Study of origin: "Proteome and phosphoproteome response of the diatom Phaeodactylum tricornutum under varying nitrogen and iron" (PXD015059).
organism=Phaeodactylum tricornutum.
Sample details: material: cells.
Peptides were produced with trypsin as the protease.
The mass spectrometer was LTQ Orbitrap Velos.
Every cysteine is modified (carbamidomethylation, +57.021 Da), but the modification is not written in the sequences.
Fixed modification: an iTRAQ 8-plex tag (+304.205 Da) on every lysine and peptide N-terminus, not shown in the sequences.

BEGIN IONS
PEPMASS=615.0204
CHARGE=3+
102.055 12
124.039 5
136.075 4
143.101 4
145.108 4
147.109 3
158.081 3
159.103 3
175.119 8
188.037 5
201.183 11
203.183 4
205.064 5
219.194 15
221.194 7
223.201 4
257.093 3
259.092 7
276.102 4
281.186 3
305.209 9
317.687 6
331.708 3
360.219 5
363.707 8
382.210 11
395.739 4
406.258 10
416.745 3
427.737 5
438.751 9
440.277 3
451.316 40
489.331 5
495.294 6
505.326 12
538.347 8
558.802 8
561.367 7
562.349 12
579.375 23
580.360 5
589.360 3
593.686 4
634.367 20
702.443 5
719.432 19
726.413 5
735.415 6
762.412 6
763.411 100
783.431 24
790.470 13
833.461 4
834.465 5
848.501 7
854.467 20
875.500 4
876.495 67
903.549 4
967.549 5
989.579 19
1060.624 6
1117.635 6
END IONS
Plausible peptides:
1. TVEEILAGM(ox)QK [99%]
Modifications: oxidation on M9; Formula: C66[13C]14H139N19[15N]2O25S; Theoretical neutral mass: 1842.0382 Da; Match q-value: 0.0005; Measured neutral mass: 1842.039 Da; Order not shown by the fragments: none
Peak labels: 102.06 = imm(E), 205.06 = internal GM(ox), 259.09 = internal EE, 276.10 = internal M(ox)Q, 305.21 = whole tag, 331.71 = y3-CH4SO++, 363.71 = y3++, 395.74 = y5-CH4SO++, 406.26 = b1+, 427.74 = y5++, 451.32 = y1+, 505.33 = b2+, 561.37 = y2-H2O+, 562.35 = y2-NH3+, 579.38 = y2+, 593.69 = precursor-CH4SO+++, 634.37 = b3+, 719.43 = y4-CH4SO+, 726.41 = y3+, 735.42 = a4+, 763.41 = b4+, 783.43 = y4+, 790.47 = y5-CH4SO+, 848.50 = a5+, 854.47 = y5+, 876.50 = b5+, 903.55 = y6-CH4SO+, 967.55 = y6+, 989.58 = b6+, 1060.62 = b7+, 1117.64 = b8+